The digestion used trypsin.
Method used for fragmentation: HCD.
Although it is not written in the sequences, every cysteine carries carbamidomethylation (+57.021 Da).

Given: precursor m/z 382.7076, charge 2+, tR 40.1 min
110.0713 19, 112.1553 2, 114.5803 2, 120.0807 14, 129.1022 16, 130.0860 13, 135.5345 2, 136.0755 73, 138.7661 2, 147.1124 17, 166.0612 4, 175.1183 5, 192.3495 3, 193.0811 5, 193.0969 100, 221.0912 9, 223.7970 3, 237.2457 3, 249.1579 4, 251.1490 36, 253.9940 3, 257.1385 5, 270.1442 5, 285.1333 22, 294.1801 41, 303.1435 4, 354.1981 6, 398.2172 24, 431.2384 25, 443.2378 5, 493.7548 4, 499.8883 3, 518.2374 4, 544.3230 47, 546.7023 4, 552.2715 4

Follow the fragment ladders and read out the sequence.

The precursor m/z of 382.7076 at charge 2+ translates to a neutral mass of 763.401 Da.

Here is the y series, read from the C-terminus and starting from water plus a proton (19.018):
y1 147.1124: +128.0946 = K
y2 294.1801: +147.0677 = F
y3 431.2384: +137.0583 = H
y4 544.3230: +113.0846 = L/I
Gap between the last y ion and the whole peptide (MH+): 220.08 = a gap, perhaps G + Y

That gives <gap 220.08>LHFK; these steps do not settle the rest. Read L as L or I.

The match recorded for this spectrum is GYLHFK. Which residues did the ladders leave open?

220.08 Da is GY, whose residues add up to 220.085.
Whole peptide: calculated 763.402 Da, measured 763.401.

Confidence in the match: very strong, 98%
Annotated peaks:
y1	147.1124
y2	294.1801
y3	431.2384
y4	544.3230
y5++	354.1981
b2	221.0912
y1-H2O	129.1022
y1-NH3	130.0860
a2	193.0969
internal LH	251.1490
internal HF-CO	257.1385
internal HF	285.1333
internal LHF	398.2172
Imm-H	110.0713
Imm-F	120.0807
Imm-Y	136.0755